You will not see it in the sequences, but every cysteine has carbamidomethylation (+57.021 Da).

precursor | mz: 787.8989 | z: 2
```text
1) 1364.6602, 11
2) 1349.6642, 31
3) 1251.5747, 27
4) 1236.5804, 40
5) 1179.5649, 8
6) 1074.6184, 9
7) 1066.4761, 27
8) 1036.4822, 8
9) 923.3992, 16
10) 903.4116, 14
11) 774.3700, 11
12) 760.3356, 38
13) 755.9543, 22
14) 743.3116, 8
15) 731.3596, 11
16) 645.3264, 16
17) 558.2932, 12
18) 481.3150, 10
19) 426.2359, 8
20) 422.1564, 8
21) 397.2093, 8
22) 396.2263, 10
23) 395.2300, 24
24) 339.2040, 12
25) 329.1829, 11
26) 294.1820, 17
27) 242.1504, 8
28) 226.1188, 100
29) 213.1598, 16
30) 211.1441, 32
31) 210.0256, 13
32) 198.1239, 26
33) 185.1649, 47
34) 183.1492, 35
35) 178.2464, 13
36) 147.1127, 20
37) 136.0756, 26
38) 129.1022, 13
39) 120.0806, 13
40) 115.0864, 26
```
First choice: PQLGLYEESYTFK, 90%
Modified residues: none
Precursor mass error: +10.7 ppm
Bonds covered: 11 of 12
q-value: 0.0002
Peak annotations:
```text
1) 1364.6602, 11 <n/a>
2) 1349.6642, 31 <y11>
3) 1251.5747, 27 <n/a>
4) 1236.5804, 40 <y10>
5) 1179.5649, 8 <y9>
6) 1074.6184, 9 <n/a>
7) 1066.4761, 27 <y8>
8) 1036.4822, 8 <n/a>
9) 923.3992, 16 <n/a>
10) 903.4116, 14 <y7>
11) 774.3700, 11 <y6>
12) 760.3356, 38 <n/a>
13) 755.9543, 22 <n/a>
14) 743.3116, 8 <n/a>
15) 731.3596, 11 <n/a>
16) 645.3264, 16 <y5>
17) 558.2932, 12 <y4>
18) 481.3150, 10 <n/a>
19) 426.2359, 8 <n/a>
20) 422.1564, 8 <internal-YEE>
21) 397.2093, 8 <n/a>
22) 396.2263, 10 <b4>
23) 395.2300, 24 <y3>
24) 339.2040, 12 <b3>
25) 329.1829, 11 <n/a>
26) 294.1820, 17 <y2>
27) 242.1504, 8 <internal-QL>
28) 226.1188, 100 <b2>
29) 213.1598, 16 <n/a>
30) 211.1441, 32 <n/a>
31) 210.0256, 13 <n/a>
32) 198.1239, 26 <a2>
33) 185.1649, 47 <n/a>
34) 183.1492, 35 <n/a>
35) 178.2464, 13 <n/a>
36) 147.1127, 20 <y1>
37) 136.0756, 26 <imm. Y>
38) 129.1022, 13 <y1-H2O>
39) 120.0806, 13 <imm. F>
40) 115.0864, 26 <n/a>
```

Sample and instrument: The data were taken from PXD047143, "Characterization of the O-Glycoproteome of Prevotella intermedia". Sample: Prevotella intermedia ATCC 25611 = DSM 20706. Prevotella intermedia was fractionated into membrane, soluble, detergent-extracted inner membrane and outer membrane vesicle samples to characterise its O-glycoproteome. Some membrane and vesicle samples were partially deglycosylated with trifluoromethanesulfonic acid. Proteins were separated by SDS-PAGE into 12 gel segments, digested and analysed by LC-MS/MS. The sample: strain: ATCC 25611. Peptides were produced with trypsin as the protease. The instrument was Orbitrap Fusion Lumos.